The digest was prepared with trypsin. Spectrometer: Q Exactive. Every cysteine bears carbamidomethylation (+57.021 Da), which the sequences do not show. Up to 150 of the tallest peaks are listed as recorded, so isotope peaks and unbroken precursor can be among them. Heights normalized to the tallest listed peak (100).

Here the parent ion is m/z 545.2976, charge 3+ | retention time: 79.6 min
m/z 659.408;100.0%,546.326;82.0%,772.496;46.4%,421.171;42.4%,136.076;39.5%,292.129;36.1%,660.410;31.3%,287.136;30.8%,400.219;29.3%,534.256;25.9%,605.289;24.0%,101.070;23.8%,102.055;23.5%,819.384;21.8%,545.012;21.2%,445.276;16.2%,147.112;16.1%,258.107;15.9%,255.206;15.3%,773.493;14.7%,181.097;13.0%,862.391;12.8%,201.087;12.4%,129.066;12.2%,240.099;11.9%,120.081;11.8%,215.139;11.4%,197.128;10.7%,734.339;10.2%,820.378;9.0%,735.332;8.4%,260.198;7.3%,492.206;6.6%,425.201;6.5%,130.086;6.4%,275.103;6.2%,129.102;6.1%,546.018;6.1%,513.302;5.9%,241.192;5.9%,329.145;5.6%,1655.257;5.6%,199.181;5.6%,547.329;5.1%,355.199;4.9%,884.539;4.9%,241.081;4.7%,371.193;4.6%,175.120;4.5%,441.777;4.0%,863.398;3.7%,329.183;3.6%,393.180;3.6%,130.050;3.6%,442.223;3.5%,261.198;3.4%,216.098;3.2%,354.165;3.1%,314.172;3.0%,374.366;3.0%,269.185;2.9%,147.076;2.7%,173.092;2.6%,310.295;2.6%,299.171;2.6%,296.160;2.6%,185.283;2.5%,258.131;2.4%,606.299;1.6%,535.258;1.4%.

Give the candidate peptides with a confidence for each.
YQEIAEQILTNAIK
Confidence: 0.99

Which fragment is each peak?
101.070 → Imm-Q
102.055 → Imm-E
129.102 → y1-H2O
130.086 → y1-NH3
136.076 → Imm-Y
147.112 → y1
173.092 → internal AE-CO
197.128 → internal LT-H2O
201.087 → internal AE
215.139 → internal LT
216.098 → internal TN
240.099 → internal QE-H2O
258.107 → internal QE
260.198 → y2
275.103 → b2-NH3
287.136 → internal TNA
292.129 → b2
296.160 → internal EIA-H2O
299.171 → internal NAI
314.172 → internal EIA
329.145 → internal AEQ
329.183 → internal LTN
371.193 → internal QEI
393.180 → a3
400.219 → internal LTNA
421.171 → b3
441.777 → y8-H2O^2+
445.276 → y4
534.256 → b4
535.258 → b4 iso1
605.289 → b5
659.408 → y6
660.410 → y6 iso1
734.339 → b6
772.496 → y7
773.493 → y7 iso1
862.391 → b7
863.398 → b7 iso1

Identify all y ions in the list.
y1, y2, y4, y6 and y7.

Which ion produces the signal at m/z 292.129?
Ion b2 is the peak at m/z 292.129: the first 2 residues (YQ), charge 1+.